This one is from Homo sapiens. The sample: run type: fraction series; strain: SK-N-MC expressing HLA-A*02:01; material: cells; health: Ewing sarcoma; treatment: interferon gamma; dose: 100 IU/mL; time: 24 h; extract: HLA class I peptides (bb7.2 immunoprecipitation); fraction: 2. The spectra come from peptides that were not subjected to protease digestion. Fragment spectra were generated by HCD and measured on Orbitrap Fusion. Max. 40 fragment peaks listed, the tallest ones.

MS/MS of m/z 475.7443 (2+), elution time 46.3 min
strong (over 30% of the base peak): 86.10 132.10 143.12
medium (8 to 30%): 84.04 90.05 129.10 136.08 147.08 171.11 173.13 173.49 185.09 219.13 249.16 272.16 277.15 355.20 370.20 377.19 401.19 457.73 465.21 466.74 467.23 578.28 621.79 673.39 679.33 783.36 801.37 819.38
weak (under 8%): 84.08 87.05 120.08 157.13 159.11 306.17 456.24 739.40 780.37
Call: GLTTTGNSSL (confidence 99%)
Monoisotopic mass: 949.4716 Da | Cleavages seen: 6 of 9 | Protein: Zinc finger RNA-binding protein (ZFR, Q96KR1) | Protein positions: 468-477 | Taxon: Homo sapiens | Precursor neutral mass: 949.474 Da | Order not shown by the fragments: G1-L2, T5-N7
Matched peaks: 132.10: y1 | 219.13: y2 | 306.17: y3 | 578.28: y6 | 679.33: y7 | 780.37: y8 | 171.11: b2 | 272.16: b3 | 819.38: b9 | 355.20: b4-H2O | 456.24: b5-H2O | 801.37: b9-H2O | 143.12: a2 | 466.74: prec-H2O++ | 467.23: prec-NH3++ | 86.10: imm. L/I | 87.05: imm. N